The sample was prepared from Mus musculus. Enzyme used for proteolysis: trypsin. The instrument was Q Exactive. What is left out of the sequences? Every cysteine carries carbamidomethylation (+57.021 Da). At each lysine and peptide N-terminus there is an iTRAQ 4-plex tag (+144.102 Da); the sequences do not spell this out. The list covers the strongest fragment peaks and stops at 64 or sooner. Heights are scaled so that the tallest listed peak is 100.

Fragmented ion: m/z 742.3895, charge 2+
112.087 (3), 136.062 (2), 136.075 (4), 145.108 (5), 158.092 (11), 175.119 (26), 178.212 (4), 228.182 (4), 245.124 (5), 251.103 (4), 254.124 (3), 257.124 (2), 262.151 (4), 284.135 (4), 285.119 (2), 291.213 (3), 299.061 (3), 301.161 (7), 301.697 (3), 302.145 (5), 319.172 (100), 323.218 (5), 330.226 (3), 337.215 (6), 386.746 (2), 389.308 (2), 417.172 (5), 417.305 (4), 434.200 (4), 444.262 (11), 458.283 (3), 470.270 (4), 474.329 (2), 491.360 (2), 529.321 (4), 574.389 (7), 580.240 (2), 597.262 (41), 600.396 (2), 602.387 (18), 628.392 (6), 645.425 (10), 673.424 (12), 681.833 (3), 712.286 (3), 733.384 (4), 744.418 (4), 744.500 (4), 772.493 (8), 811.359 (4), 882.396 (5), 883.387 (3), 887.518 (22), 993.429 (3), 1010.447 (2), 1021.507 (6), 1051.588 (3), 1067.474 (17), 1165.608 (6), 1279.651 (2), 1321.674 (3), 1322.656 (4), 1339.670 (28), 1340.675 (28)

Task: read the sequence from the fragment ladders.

At charge 2+, a precursor m/z of 742.3895 gives a neutral mass of 1482.764 Da.

In the y series, reading runs from the C-terminus and begins at water plus a proton (19.018):
y1 175.119: +156.101 = R
y2 262.151: +87.032 = S
y3 319.172: +57.021 = G
y4 434.200: +115.028 = D
y5 597.262: +163.062 = Y
y6 712.286: +115.024 = D
y7 811.359: +99.073 = V
y8 882.396: +71.037 = A
y9 1010.447: +128.051 = Q
y10 1067.474: +57.027 = G
Gap between the last y ion and the whole peptide (MH+): 416.30 = K(+144.10) with the terminal +144.10

The b series goes from the N-terminus, and its starting value is a proton (1.007):
b1 417.305: +416.298 = K(+144.10) with the terminal +144.10
b2 474.329: +57.024 = G
b3 602.387: +128.058 = Q
b4 673.424: +71.037 = A
b5 772.493: +99.069 = V
b6 887.518: +115.025 = D
b8 1165.608: +278.090 = a gap (could be D + Y, or F + M, or M + M(+15.99), in either order)
Step from the last b ion to MH+ less water: 300.15 = a gap that this step does not resolve

The peptide in the match is KGQAVDYDGSR, at 1482.767 Da by calculation.

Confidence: 99%
Fragment assignments: 112.087 is imm(R-NH3), 136.075 is imm(Y), 145.108 is intact tag, 158.092 is y1-NH3, 175.119 is y1, 245.124 is y2-NH3, 257.124 is internal GQA, 262.151 is y2, 301.161 is y3-H2O, 302.145 is y3-NH3, 319.172 is y3, 386.746 is b5++, 389.308 is a1, 417.172 is y4-NH3, 417.305 is b1, 434.200 is y4, 444.262 is b6++, 474.329 is b2, 574.389 is a3, 580.240 is y5-NH3, 597.262 is y5, 602.387 is b3, 645.425 is a4, 673.424 is b4, 712.286 is y6, 733.384 is parent-H2O++, 744.500 is a5, 772.493 is b5, 811.359 is y7, 882.396 is y8, 887.518 is b6, 993.429 is y9-NH3, 1010.447 is y9, 1067.474 is y10, 1165.608 is b8